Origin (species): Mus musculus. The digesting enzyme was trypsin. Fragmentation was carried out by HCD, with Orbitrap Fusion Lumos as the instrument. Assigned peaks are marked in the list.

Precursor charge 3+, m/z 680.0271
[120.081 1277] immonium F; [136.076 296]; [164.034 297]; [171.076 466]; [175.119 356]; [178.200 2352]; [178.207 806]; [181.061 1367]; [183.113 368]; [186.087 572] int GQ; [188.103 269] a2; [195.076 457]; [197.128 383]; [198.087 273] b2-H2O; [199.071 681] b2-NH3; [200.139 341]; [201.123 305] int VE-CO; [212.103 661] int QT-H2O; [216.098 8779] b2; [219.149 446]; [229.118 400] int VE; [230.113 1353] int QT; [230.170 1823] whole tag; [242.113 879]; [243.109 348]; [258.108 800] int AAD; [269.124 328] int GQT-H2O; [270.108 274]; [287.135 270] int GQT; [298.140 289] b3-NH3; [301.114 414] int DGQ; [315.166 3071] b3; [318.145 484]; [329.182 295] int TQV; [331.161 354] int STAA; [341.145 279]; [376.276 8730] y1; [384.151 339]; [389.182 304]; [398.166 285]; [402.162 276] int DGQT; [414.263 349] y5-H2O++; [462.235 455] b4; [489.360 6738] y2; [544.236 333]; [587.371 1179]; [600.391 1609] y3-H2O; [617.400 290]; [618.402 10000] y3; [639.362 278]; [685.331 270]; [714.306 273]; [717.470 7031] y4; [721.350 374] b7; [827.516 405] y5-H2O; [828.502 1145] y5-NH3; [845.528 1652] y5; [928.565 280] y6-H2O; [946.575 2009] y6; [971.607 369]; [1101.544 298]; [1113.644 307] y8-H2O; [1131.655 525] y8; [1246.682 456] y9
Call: SQVFSTAADGQTQVEIK(+229.16) [0.99]
Intensity explained: 82%
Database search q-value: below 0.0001
Protein: Stress-70 protein, mitochondrial (Hspa9, P38647)
Residues: 469-485
Precursor neutral mass: 2037.059 Da
Residues whose order the peaks leave open: S1-Q2, S5-A7, G10-Q11